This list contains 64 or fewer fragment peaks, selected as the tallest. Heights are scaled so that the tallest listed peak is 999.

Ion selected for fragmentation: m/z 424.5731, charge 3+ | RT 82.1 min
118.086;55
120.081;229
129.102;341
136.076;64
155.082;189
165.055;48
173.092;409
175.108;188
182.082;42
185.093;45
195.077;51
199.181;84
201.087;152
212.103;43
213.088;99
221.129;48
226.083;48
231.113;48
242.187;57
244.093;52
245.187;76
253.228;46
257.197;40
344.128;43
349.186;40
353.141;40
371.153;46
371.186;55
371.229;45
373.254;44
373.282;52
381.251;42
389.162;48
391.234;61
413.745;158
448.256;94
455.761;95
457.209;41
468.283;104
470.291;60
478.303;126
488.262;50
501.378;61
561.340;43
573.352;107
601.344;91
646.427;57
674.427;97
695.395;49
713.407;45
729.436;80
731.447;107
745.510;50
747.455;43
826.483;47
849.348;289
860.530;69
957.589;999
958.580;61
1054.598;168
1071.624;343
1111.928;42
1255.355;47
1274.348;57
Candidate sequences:
1) AENPDMLKKLL: firm, 99%
Calculated mass: 1270.6955 Da
Bond coverage: 7 of 10
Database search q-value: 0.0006
Protein's organism: Homo sapiens
Observed mass: 1270.697 Da
Assignments: a2 (173.09), b2 (201.09), y2 (245.19), internal PDM (344.13), y6(2+) (373.25), y3 (373.28), y8-H2O(2+) (470.29), y4 (501.38), internal PDMLKK (713.41), y6 (745.51), y7 (860.53), y8 (957.59), y9-NH3 (1054.60), y9 (1071.62)

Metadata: Sample from Homo sapiens. Sample conditions: material: primary tumor tissue (colon); clinical group: colorectal signet ring cell carcinoma; extract: HLA class I peptides (W6/32 immunoprecipitation). No protease step here; the peptides were measured undigested. The instrument used was Orbitrap Ascend.